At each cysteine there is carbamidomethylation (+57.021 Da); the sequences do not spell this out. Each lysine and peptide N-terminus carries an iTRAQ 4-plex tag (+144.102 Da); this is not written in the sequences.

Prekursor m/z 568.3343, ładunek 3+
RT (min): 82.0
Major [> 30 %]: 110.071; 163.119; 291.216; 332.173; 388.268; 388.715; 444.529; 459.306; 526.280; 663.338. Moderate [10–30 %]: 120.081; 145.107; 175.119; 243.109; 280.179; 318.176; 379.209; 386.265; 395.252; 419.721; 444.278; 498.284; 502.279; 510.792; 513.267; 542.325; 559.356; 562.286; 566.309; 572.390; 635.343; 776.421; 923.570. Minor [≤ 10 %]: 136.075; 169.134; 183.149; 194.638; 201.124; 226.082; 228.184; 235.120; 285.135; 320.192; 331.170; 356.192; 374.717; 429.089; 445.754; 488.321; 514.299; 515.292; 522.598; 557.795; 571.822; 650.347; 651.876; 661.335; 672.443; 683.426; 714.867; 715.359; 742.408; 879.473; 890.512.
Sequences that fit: {"AYFHLLNQIAPK": "very strong"}
Mods: only the fixed ones
Error: +0.0 ppm
Share of listed intensity explained: 60%
Cleavages seen: 9 of 11
Neutral mass: 1701.981 Da
Residues the ladder does not order: A1-Y2, L6-N7
Labelled peaks:
y2+ 388.268
b4++ 332.173
y1+ 291.216
imm. H 110.071
b4+ 663.338
b3+ 526.280
b5++ 388.715
y3+ 459.306
b7++ 502.279
a4+ 635.343
b8++ 566.309
a3+ 498.284
imm. F 120.081
b5+ 776.421
NQ internal 243.109
y4+ 572.390
b2+ 379.209
LNQ internal 356.192
b8-NH3++ 557.795
y2++ 194.638
y5-NH3+ 683.426
FH internal 285.135
imm. Y 136.075

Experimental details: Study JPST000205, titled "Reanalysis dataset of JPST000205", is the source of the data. The sample originates from Homo sapiens. Recorded for this sample: strain: HCT116; material: cells; health: colorectal cancer; itraq mix: metastatic clone (116, 117) vs non-metastatic parent clone (114, 115). Enzymatic digestion was performed using trypsin. The mass spectrometer used for acquisition was LTQ Orbitrap Velos.